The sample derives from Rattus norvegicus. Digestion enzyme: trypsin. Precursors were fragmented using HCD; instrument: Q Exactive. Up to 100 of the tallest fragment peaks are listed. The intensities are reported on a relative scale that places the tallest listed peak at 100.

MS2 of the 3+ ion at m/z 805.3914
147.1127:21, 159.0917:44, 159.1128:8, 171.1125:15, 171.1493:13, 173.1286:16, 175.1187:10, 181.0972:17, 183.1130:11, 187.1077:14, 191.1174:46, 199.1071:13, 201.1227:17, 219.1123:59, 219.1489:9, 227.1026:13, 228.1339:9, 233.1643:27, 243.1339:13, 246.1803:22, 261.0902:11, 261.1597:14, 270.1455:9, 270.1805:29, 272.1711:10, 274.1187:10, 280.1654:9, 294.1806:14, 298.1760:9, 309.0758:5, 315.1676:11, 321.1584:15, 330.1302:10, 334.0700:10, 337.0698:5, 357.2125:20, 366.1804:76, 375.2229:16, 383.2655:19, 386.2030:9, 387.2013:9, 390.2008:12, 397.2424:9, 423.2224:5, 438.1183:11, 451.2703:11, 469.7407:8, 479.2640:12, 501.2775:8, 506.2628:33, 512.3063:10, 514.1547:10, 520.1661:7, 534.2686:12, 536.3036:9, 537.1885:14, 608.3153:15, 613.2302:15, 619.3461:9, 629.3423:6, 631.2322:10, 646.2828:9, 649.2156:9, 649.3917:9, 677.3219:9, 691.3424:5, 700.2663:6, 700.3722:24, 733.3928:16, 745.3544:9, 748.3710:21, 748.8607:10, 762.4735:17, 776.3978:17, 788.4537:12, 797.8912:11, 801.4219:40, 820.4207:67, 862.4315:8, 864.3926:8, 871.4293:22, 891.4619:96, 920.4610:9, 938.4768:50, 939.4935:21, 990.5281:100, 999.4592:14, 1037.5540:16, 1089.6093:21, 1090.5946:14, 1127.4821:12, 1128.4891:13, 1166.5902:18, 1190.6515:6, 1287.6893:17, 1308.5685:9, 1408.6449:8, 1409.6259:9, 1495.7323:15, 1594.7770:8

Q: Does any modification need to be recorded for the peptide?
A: No modification to report.

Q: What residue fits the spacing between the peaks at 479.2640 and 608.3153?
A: With a residue mass of 129.0426, glutamate (E) matches the gap of 129.0513.

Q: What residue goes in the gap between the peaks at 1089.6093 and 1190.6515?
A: Spacing 101.0422 -> threonine (T), residue mass 101.0477.

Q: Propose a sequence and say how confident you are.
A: AFFIESVCDDPTVVASNIMEVK (prob. 99%)

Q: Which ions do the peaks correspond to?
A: {"147.1127": "y1", "159.1128": "int(SV-CO)", "171.1125": "int(VA)", "173.1286": "int(TV-CO)", "181.0972": "int(PT-H2O)", "183.1130": "int(TV-H2O)", "187.1077": "int(SV)", "191.1174": "a2", "199.1071": "int(PT)", "201.1227": "int(TV)", "219.1123": "b2", "228.1339": "int(NI)", "233.1643": "int(FI-CO)", "243.1339": "int(IE)", "246.1803": "y2", "261.0902": "int(ME)", "261.1597": "int(FI)", "270.1805": "int(VVA)", "280.1654": "int(PTV-H2O)", "298.1760": "int(PTV)", "315.1676": "int(SNI)", "334.0700": "int(CDD)", "357.2125": "y3-H2O", "366.1804": "b3", "375.2229": "y3", "386.2030": "int(ASNI)", "390.2008": "int(FIE)", "397.2424": "int(PTVV)", "451.2703": "a4", "479.2640": "b4", "506.2628": "y4", "536.3036": "y10-H2O++", "608.3153": "b5", "619.3461": "y5", "677.3219": "b6-H2O", "733.3928": "y6", "776.3978": "b7-H2O", "820.4207": "y7", "891.4619": "y8", "990.5281": "y9", "1089.6093": "y10", "1127.4821": "b10", "1128.4891": "b10 isotope", "1190.6515": "y11", "1287.6893": "y12"}

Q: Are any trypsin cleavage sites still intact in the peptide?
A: Missed cleavages: none.